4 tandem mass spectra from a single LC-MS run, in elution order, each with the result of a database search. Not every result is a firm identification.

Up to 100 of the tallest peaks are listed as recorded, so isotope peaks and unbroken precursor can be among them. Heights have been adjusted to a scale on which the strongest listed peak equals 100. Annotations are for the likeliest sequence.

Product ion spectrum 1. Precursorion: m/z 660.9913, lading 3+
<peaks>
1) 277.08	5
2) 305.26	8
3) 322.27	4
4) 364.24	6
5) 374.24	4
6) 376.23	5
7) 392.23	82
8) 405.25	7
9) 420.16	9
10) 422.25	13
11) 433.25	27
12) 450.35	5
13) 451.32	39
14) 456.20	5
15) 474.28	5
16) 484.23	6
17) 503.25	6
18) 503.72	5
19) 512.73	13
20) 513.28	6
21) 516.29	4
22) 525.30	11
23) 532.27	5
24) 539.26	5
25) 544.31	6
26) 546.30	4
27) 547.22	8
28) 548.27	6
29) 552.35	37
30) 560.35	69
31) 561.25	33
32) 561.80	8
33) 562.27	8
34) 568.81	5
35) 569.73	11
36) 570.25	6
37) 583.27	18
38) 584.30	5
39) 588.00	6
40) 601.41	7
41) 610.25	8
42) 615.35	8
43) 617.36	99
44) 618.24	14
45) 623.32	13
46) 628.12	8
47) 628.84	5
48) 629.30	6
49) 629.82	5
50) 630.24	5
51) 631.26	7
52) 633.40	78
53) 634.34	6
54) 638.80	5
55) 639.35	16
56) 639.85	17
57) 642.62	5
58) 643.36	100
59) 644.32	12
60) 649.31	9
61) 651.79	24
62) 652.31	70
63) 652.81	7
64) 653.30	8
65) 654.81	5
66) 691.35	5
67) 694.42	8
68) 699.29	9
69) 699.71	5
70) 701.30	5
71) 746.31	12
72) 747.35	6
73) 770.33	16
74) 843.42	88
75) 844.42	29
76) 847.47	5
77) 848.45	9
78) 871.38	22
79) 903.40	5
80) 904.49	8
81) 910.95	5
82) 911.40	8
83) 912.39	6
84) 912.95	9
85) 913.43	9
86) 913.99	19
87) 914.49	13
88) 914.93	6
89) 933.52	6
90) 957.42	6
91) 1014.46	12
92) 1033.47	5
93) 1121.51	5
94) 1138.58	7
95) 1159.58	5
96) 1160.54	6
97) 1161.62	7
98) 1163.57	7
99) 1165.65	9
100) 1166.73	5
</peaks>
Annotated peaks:
420.16,y4
583.27,y5
746.31,y6
843.42,y7
422.25,y7 2+
957.42,y8
1014.46,y9
701.30,y12 2+
512.73,b6 2+
1138.58,b7
569.73,b7 2+
552.35,a2
584.30,y5 isotope
747.35,y6 isotope
844.42,y7 isotope
Peptide call: K[+304.2071]FEEEGNPYYSSAR (fair) / [+304.2071]-KFEEEGNPYYSSAR (speculative)
Protein's organism: Homo sapiens
Measured neutral mass: 1979.952 Da

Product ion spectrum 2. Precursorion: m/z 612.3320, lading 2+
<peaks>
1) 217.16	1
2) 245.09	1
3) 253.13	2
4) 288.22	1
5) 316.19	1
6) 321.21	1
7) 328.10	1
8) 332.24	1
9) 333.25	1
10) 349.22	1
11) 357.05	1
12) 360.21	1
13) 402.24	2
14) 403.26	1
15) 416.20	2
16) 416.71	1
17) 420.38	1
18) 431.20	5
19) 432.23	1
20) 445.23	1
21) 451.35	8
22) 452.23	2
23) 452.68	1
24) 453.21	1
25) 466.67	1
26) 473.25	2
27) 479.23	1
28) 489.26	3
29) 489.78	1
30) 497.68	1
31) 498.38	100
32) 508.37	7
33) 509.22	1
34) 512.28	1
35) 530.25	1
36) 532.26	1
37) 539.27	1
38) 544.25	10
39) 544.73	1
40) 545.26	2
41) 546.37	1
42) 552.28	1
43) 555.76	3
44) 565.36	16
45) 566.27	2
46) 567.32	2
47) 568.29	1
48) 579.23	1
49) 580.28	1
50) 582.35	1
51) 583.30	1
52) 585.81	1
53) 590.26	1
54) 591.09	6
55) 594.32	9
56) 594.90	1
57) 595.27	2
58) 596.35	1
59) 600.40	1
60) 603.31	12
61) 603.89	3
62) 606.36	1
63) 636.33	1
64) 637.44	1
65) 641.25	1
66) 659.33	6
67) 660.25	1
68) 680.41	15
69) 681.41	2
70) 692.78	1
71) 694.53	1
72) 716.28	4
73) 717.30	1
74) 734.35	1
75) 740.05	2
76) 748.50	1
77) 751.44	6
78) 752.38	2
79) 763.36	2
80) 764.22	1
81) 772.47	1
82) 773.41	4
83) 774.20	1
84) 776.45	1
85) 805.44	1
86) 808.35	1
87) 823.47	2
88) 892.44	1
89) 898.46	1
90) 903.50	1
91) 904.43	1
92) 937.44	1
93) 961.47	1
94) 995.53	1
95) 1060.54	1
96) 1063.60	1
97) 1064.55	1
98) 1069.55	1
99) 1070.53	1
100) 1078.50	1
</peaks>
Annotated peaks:
451.35,y1
508.37,y2
565.36,y3
680.41,y4
751.44,y5
498.38,y7 2+
555.76,y8 2+
473.25,b4
544.25,b5
659.33,b6
716.28,b7
773.41,b8
489.26,y7-H2O 2+
603.31,p-H2O 2+
452.23,y1 isotope
509.22,y2 isotope
566.27,y3 isotope
660.25,b6 isotope
681.41,y4 isotope
717.30,b7 isotope
752.38,y5 isotope
Peptide call: LDPFADGGK[+304.2071] (firm)
Formula: C49[13C]7H87N11[15N]2O17
Precursor mass error: -2.0 ppm
Backbone bonds with an ion: 7 of 8
Protein's organism: Homo sapiens
Measured neutral mass: 1222.649 Da
Residues whose order the peaks leave open: P3-F4

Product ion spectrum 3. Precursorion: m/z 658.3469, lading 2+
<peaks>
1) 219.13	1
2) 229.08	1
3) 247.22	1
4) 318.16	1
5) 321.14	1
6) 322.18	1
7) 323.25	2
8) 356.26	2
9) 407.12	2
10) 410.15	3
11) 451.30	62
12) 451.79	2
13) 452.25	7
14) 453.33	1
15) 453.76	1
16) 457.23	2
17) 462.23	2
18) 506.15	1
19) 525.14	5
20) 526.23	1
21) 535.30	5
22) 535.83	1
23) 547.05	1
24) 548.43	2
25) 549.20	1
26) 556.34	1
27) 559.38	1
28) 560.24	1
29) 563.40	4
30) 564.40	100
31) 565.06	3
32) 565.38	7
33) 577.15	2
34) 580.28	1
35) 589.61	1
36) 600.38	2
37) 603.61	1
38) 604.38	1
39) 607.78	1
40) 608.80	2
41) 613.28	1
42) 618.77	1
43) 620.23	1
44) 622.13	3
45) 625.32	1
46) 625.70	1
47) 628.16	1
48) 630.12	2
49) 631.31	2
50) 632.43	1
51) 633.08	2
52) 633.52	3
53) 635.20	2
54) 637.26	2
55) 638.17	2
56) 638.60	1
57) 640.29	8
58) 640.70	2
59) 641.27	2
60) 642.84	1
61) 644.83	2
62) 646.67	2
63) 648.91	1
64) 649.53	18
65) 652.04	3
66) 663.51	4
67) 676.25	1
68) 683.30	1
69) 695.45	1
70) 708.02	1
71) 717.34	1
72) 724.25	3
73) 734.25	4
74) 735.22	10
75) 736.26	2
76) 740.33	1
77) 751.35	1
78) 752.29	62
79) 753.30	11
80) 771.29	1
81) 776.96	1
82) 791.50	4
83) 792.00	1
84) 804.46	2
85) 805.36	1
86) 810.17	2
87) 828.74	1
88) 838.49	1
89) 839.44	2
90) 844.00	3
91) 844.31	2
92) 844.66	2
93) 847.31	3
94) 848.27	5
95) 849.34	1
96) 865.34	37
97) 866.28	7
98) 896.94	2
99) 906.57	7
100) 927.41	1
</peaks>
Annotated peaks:
451.30,y1
564.40,y2
663.51,y3
791.50,y4
906.57,y5
535.30,y6 2+
410.15,b3
525.14,b4
752.29,b6
865.34,b7
734.25,b6-H2O
735.22,b6-NH3
847.31,b7-H2O
848.27,b7-NH3
724.25,a6
649.53,p-H2O 2+
526.23,b4 isotope
736.26,b6-NH3 isotope
753.30,b6 isotope
849.34,b7-NH3 isotope
866.28,b7 isotope
Peptide call: DMYDQVLK[+304.2071] (firm)
Formula: C52[13C]7H95N11[15N]2O18S
Precursor mass error: -1.7 ppm
Backbone bonds with an ion: 6 of 7
Measured neutral mass: 1314.679 Da
Residues whose order the peaks leave open: D1-M2

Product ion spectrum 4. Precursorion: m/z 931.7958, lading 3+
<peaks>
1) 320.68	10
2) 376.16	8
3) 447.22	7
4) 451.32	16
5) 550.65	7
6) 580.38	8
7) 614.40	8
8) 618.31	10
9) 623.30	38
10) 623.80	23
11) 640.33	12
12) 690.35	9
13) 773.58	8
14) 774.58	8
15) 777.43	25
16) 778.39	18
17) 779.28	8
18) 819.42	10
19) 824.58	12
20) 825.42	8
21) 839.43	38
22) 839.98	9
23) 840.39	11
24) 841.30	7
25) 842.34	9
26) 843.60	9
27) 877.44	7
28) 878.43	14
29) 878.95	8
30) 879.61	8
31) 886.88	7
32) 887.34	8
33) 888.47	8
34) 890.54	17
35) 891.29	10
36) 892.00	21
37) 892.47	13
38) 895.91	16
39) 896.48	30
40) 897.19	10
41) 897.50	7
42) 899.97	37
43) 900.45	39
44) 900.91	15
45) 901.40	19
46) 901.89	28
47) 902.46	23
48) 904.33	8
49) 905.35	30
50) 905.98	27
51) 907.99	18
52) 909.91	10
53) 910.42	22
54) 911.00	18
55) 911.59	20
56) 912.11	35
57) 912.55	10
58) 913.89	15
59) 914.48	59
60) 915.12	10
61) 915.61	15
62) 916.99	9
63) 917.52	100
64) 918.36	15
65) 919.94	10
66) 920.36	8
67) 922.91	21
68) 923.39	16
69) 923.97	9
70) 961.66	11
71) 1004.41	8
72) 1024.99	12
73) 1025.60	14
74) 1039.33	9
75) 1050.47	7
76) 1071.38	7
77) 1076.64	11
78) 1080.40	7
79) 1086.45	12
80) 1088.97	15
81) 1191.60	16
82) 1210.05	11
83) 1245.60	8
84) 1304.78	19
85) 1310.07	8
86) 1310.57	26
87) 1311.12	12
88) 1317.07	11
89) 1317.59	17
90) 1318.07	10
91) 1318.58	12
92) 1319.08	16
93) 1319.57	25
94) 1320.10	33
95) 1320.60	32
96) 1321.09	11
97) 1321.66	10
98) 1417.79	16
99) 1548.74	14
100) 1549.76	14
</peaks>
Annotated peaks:
640.33,y5
1245.60,y10
1088.97,y20 2+
1210.05,y22 2+
376.16,b1
618.31,b3
890.54,b6
1050.47,b7
1320.60,b11
1548.74,b13
824.58,b14 2+
1310.07,b22 2+
623.30,y10 2+ or y5-NH3
1549.76,b13 isotope
Peptide call: [+304.2071]-ALQ[+0.9840]SGQC[+57.0215]AGAALDVFTEEPPRDR (speculative) / [+304.2071]-ALQSGQ[+0.9840]C[+57.0215]AGAALDVFTEEPPRDR (speculative)
Measured neutral mass: 2792.366 Da

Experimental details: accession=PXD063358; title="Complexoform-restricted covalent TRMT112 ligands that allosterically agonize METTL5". Sampled organism(s): Homo sapiens. Chemical proteomic (activity-based protein profiling) study of bicyclopyrrolidine acrylamide stereoprobes to find proteins they engage stereoselectively in human cancer cells, leading to a TRMT112 ligand that acts only in the METTL5 complex. These runs are fractions of one TMT multiplex from protein-directed ABPP in Ramos cells pretreated with non-alkyne competitors or DMSO and then with stereomatched alkyne probes. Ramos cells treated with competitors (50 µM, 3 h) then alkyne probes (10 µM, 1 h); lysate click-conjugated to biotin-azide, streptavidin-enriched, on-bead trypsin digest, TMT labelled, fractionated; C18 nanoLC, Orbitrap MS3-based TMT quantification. Conditions of this sample: strain: Ramos; material: cells; extract: streptavidin enrichment of probe-labelled proteins (protein-directed ABPP); method: TMT multiplex, MS3, Orbitrap; multiplexed conditions: DMSO or competitors FWG-1A, FWG-1B, FWG-2A, FWG-2B (50 µM, 3 h) followed by alkyne probes FWG-3A, FWG-3B, FWG-4A, FWG-4B (10 µM, 1 h); fraction: 05. For digestion, trypsin was used. The method of fragmentation was CID. Expect fragment mass errors of up to 0.5 m/z.